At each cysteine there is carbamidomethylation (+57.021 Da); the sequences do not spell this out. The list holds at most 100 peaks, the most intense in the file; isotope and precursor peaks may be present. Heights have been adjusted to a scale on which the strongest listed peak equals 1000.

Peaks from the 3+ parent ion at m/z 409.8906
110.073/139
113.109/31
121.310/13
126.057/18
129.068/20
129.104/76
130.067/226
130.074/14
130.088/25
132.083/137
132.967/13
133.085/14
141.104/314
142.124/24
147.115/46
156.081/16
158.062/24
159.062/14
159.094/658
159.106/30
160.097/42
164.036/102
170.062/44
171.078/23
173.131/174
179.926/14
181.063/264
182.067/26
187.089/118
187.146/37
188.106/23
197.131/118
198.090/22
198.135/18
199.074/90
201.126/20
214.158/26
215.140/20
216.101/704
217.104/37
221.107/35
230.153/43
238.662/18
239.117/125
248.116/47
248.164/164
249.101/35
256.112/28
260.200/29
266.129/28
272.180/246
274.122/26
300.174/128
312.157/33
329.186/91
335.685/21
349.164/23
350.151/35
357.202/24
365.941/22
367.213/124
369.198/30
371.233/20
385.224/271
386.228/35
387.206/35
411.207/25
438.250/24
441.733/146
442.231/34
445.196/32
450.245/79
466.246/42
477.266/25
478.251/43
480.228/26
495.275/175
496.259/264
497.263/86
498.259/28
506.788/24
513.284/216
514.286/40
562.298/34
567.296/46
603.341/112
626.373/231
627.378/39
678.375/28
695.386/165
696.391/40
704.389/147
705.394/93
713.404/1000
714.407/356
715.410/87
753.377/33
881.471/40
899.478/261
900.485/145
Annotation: 147.115 = y1 +K; 248.164 = y2 +T; 385.224 = y3 +H; 513.284 = y4 +Q; 626.373 = y5 +I; 713.404 = y6 +S; 357.202 = y6++; 899.478 = y7 +W; 450.245 = y7++; 506.788 = y8++ +I; 216.101 = b2 +SQ; 329.186 = b3 +I; 129.104 = y1-H2O; 130.088 = y1-NH3; 230.153 = y2-H2O; 367.213 = y3-H2O; 495.275 = y4-H2O; 496.259 = y4-NH3; 695.386 = y6-H2O; 881.471 = y7-H2O; 441.733 = y7-NH3++; 198.090 = b2-H2O; 199.074 = b2-NH3; 312.157 = b3-NH3; 188.106 = a2; 173.131 = internal SI-CO; 201.126 = internal SI; 221.107 = internal HT-H2O; 239.117 = internal HT; 256.112 = internal WS-H2O; 266.129 = internal QH; 272.180 = internal IW-CO; 274.122 = internal WS; 300.174 = internal IW; 369.198 = internal IWS-H2O; 387.206 = internal IWS; 466.246 = internal SIQH; 110.073 = imm(H); 159.094 = imm(W); 160.097 = imm(W) isotope; 217.104 = b2 isotope; 386.228 = y3 isotope; 442.231 = y7-NH3++ isotope; 497.263 = y4-NH3 isotope; 514.286 = y4 isotope; 627.378 = y5 isotope; 696.391 = y6-H2O isotope; 714.407 = y6 isotope; 715.410 = y6 2nd isotope; 900.485 = y7 isotope
Possible sequences:
1) SQIWSIQHTK (prob. 0.99)
Mods: none | Chemical formula: C55H86N16O16 | Theoretical neutral mass: 1226.6408 Da | Precursor mass error: +7.5 ppm | Matched intensity: 72% | Bond coverage: 8 of 9 | Source protein: Fc receptor-like protein 3 (FCRL3, Q96P31) | Organism: Homo sapiens

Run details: This sample is of Homo sapiens origin. Frag. method: HCD.